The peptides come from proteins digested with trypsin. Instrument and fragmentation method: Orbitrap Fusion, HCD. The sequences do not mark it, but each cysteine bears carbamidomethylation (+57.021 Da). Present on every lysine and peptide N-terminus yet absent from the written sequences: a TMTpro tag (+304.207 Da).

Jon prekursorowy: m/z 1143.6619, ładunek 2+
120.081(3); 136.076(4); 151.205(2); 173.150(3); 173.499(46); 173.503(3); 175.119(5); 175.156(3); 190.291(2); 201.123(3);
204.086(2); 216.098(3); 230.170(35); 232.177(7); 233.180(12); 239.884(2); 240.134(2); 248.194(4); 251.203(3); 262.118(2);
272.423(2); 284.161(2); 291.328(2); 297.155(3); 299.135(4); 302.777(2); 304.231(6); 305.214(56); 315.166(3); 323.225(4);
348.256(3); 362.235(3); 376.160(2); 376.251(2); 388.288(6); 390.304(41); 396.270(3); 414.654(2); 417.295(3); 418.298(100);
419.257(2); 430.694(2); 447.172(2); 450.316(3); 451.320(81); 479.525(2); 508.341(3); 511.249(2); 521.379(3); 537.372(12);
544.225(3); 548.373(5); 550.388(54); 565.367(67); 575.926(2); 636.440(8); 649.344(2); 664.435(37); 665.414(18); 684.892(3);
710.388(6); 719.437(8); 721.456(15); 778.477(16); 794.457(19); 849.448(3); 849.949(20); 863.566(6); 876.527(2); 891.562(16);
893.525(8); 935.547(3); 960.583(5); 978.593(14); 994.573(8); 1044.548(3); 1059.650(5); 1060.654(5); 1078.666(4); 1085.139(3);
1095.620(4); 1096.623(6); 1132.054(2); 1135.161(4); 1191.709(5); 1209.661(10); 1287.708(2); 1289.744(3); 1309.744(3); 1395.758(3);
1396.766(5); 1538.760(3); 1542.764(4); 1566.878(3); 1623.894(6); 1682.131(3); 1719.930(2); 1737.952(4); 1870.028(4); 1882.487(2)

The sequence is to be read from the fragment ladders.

A precursor at m/z 1143.6619 with charge 2+ means a neutral mass of 2285.309 Da.

In the y series, reading runs from the C-terminus and begins at water plus a proton (19.018):
y1 451.320: +432.302 = K(+304.21)
y2 550.388: +99.068 = V
y3 665.414: +115.026 = D
y4 794.457: +129.043 = E
y5 893.525: +99.068 = V
y6 994.573: +101.048 = T
y7 1095.620: +101.047 = T
y8 1209.661: +114.041 = N
y 1395.758: +186.097 = possibly W, or S + V
How far from the last y ion to MH+? 890.56 = residues left unassigned

Beginning at a proton (1.007), read the b ions from the N-terminus:
b1 418.298: +417.291 = L/I with the terminal +304.21
b2 565.367: +147.069 = F
b3 664.435: +99.068 = V
b4 721.456: +57.021 = G
b5 778.477: +57.021 = G
b6 891.562: +113.085 = L/I
b7 978.593: +87.031 = S
b9 1191.709: +213.116 = possibly G + R, or N + V

The complement of y 1209.661 lies 99.07 from b 978.593: V

Answer: the peptide is IFVGGLSVNTTVEDVK, with calculated mass 2285.313 Da. The ladders do not distinguish L from I.

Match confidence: very high, 99%
What each peak is: 120.081 [imm(F)]; 201.123 [int LS]; 216.098 [int NT]; 297.155 [int VNT-18]; 305.214 [tag ion]; 315.166 [int VNT]; 390.304 [a1]; 418.298 [b1]; 451.320 [y1]; 537.372 [a2]; 550.388 [y2]; 565.367 [b2]; 636.440 [a3]; 664.435 [b3]; 665.414 [y3]; 721.456 [b4]; 778.477 [b5]; 794.457 [y4]; 863.566 [a6]; 891.562 [b6]; 893.525 [y5]; 960.583 [b7-18]; 978.593 [b7]; 994.573 [y6]; 1059.650 [b8-18]; 1060.654 [b8-18+i]; 1095.620 [y7]; 1096.623 [y7+i]; 1191.709 [b9]; 1209.661 [y8]; 1395.758 [y10]; 1396.766 [y10+i]